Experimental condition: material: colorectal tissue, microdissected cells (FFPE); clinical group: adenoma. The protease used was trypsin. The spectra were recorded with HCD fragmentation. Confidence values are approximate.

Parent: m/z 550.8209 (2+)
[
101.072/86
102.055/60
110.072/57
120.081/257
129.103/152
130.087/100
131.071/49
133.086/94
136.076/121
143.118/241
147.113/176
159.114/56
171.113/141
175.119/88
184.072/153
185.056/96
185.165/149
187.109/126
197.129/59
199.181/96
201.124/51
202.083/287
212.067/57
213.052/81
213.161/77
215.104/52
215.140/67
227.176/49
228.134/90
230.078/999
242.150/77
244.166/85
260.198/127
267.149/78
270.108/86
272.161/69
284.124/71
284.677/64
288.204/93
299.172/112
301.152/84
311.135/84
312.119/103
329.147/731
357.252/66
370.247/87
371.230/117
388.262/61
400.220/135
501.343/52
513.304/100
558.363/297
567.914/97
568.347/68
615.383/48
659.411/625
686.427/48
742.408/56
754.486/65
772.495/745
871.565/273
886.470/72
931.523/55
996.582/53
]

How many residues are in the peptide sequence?
10 residues.

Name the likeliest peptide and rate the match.
1. NDVLTGLQLK 99%

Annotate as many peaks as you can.
101.072 = immonium Q; 129.103 = y1-H2O; 130.087 = y1-NH3; 143.118 = GL-CO internal; 147.113 = y1; 171.113 = GL internal; 185.165 = VL-CO internal; 187.109 = DV-CO internal; 197.129 = LT-H2O internal; 202.083 = a2; 212.067 = b2-H2O; 213.052 = b2-NH3; 213.161 = VL internal; 215.104 = DV internal; 215.140 = LT internal; 230.078 = b2; 242.150 = LQ internal; 260.198 = y2; 272.161 = LTG internal; 299.172 = GLQ internal; 301.152 = a3; 311.135 = b3-H2O; 312.119 = b3-NH3; 329.147 = b3; 370.247 = y3-H2O; 371.230 = y3-NH3; 400.220 = TGLQ internal; 501.343 = y4; 558.363 = y5; 659.411 = y6; 754.486 = y7-H2O; 772.495 = y7; 871.565 = y8

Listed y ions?
y1, y2, y4, y5, y6, y7 and y8.